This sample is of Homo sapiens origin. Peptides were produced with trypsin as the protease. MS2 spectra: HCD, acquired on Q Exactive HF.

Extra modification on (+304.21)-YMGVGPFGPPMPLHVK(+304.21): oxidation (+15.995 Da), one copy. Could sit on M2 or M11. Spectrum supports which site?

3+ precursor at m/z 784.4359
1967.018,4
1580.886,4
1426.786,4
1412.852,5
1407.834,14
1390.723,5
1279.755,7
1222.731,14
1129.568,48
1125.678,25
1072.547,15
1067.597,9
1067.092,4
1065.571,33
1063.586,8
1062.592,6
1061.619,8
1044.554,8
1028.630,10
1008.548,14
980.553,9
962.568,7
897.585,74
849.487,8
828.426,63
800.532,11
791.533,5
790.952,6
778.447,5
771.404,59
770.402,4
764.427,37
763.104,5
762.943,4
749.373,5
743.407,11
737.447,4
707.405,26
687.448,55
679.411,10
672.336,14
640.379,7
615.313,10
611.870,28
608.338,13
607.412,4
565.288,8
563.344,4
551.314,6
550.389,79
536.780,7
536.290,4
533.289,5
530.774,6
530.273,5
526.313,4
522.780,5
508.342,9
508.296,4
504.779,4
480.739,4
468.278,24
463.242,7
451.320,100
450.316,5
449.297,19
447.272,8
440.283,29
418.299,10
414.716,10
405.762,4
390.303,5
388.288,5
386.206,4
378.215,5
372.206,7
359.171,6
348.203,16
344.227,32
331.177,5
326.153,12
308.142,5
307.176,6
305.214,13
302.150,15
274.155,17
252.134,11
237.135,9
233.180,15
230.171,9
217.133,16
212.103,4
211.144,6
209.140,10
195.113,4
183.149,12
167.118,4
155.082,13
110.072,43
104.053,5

The assignment to M2 agrees with b4 at 771.404, b5 at 828.426 and b8 at 1129.568, while the assignment to M11 does not. Answer: M2 ((+304.21)-YM(+15.99)GVGPFGPPMPLHVK(+304.21)).

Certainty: confident, 99%
What each peak is: 451.32 y1 | 550.39 y2 | 897.59 y5 | 828.43 b5 | 771.40 b4 | 687.45 y3 | 1129.57 b8 | 110.07 imm. H | 764.43 b5-64 | 1065.57 b8-64 | 344.23 y3^2 | 440.28 a1 | 611.87 y8^2 | 707.41 b4-64 | 1125.68 y7 | 468.28 b1 | 449.30 y5^2 | 348.20 internal PLH | 1072.55 b7 | 302.15 internal GPF | 1008.55 b7-64 | 672.34 b3 | 1222.73 y8 | 305.21 intact tag | 155.08 internal GP | 608.34 b3-64 | 326.15 internal PPM | 183.15 internal PL-28 | 800.53 y4 | 252.13 internal GPP | 743.41 a4 | 209.14 internal HV-28 | 1028.63 y6 | 615.31 b2 | 237.14 internal HV | 447.27 internal PLHV | 1044.55 a7 | 640.38 y9^2 | 1279.76 y9 | 359.17 internal GPFG | 551.31 b2-64 | 790.95 y12^2 | 211.14 internal PL | 1390.72 b11-64 | 104.05 imm. M | 763.10 p-64^3 | 1580.89 y12 | 536.29 internal PPMPL | 195.11 internal PP | 167.12 internal PP-28 | 563.34 y7^2